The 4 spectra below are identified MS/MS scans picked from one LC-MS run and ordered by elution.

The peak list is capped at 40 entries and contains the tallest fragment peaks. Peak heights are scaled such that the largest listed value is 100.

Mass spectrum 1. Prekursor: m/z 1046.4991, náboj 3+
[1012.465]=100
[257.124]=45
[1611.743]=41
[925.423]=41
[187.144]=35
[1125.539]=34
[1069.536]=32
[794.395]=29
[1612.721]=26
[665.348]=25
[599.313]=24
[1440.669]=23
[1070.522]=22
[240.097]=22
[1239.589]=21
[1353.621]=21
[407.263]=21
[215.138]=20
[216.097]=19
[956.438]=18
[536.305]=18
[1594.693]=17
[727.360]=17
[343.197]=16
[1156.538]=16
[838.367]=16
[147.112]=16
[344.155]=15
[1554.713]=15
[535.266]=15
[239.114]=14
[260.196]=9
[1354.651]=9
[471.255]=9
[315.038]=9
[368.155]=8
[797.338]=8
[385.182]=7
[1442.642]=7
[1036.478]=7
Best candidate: TIQQQQDNLSQQLGNSNNLSMEEEFLK via the M+1 peak
Probability: 0.90
Lower-ranked matches: none
Identified fragments: y1+ at 147.112, y2+ at 260.196, y3+ at 407.263, y4+ at 536.305, y5+ at 665.348, y6+ at 794.395, y7+ at 925.423, y8+ at 1012.465, y9+ at 1125.539, y10+ at 1239.589, y11+ at 1353.621, y12+ at 1440.669, y13+ at 1554.713, y14+ at 1611.743, b2+ at 215.138, b3+ at 343.197, b4+ at 471.255, b5+ at 599.313, b6+ at 727.360, b8+ at 956.438, b9+ at 1069.536, b10+ at 1156.538, y14-NH3+ at 1594.693, a2+ at 187.144, internal-SQ at 216.097, internal-QQ at 257.124, internal-SQQ at 344.155, internal-QQQ at 385.182

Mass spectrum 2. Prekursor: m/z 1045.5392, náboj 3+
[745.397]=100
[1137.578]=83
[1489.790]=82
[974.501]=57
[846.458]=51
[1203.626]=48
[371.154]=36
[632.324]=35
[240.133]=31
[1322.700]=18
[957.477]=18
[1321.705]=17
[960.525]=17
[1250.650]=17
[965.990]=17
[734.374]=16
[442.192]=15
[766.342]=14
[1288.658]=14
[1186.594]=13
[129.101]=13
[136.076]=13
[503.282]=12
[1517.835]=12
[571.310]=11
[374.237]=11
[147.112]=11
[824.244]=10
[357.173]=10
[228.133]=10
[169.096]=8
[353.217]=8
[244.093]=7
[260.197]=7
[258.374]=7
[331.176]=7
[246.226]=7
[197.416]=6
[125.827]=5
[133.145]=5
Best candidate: YIKDDVILNEPSADAPAALYQTIEENIK via the M+1 peak
Probability: 0.90
Lower-ranked matches: none
Identified fragments: y1+ at 147.112, y2+ at 260.197, y3+ at 374.237, y4+ at 503.282, y5+ at 632.324, y6+ at 745.397, y7+ at 846.458, y8+ at 974.501, y9+ at 1137.578, y10+ at 1250.650, y11+ at 1321.705, y13+ at 1489.790, y18++ at 965.990, b6+ at 734.374, b8+ at 960.525, b10+ at 1203.626, y1-H2O+ at 129.101, y8-NH3+ at 957.477, b10-NH3+ at 1186.594, internal-AP at 169.096, internal-LN at 228.133, internal-APA at 240.133, internal-NE at 244.093, internal-PAAL at 353.217, internal-PSAD at 371.154, internal-PSADA at 442.192, imm. Y at 136.076, y11+ isotope at 1322.700

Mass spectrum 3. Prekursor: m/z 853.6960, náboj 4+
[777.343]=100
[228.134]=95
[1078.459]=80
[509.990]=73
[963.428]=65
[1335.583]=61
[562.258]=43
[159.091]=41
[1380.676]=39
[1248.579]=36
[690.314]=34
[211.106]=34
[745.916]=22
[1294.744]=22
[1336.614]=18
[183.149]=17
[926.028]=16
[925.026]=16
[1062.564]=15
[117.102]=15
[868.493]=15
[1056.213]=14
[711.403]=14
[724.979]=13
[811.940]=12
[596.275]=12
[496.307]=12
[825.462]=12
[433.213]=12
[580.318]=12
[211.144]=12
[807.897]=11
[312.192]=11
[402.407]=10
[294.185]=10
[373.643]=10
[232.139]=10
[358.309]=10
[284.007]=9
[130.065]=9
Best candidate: (+42.01)-VQPLTLATTNVRPGTVC(+57.02)LLSGLDWSQENSGR
Probability: 0.90
Lower-ranked matches: none
Identified fragments: y2+ at 232.139, y4+ at 433.213, y5+ at 562.258, y6+ at 690.314, y7+ at 777.343, y8+ at 963.428, y9+ at 1078.459, y10++ at 596.275, y11+ at 1248.579, y12+ at 1335.583, b14++ at 745.916, internal-PL-CO at 183.149, internal-PL at 211.144, internal-PLT at 312.192, imm. W at 159.091

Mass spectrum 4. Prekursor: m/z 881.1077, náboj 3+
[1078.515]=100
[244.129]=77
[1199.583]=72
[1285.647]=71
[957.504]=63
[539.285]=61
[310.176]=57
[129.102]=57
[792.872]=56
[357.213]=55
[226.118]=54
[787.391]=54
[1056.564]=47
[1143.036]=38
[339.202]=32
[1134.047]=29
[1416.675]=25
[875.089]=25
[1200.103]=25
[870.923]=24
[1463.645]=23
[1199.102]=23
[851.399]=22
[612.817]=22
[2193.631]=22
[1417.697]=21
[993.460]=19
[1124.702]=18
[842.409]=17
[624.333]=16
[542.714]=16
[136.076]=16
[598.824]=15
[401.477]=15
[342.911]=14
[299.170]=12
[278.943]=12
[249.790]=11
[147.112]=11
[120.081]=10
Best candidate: DKLQGIEVGHFMGGDVGIYTNVYK via the M+1 peak
Probability: 0.90
Lower-ranked matches: none
Identified fragments: y1+ at 147.112, y2+ at 310.176, y5+ at 624.333, y6+ at 787.391, y8+ at 957.504, y9+ at 1056.564, y12+ at 1285.647, y13+ at 1416.675, y18++ at 993.460, y20++ at 1078.515, y22++ at 1199.102, b2+ at 244.129, b3+ at 357.213, b10++ at 539.285, b11++ at 612.817, b15++ at 792.872, b16++ at 842.409, b17++ at 870.923, y1-H2O+ at 129.102, y21-NH3++ at 1134.047, b2-H2O+ at 226.118, b3-H2O+ at 339.202, precursor-NH3+++ at 875.089, internal-LQG at 299.170, imm. F at 120.081, imm. Y at 136.076

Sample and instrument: The sample under study is from Homo sapiens. Proteins were subjected to digestion with trypsin. Fragmented by HCD.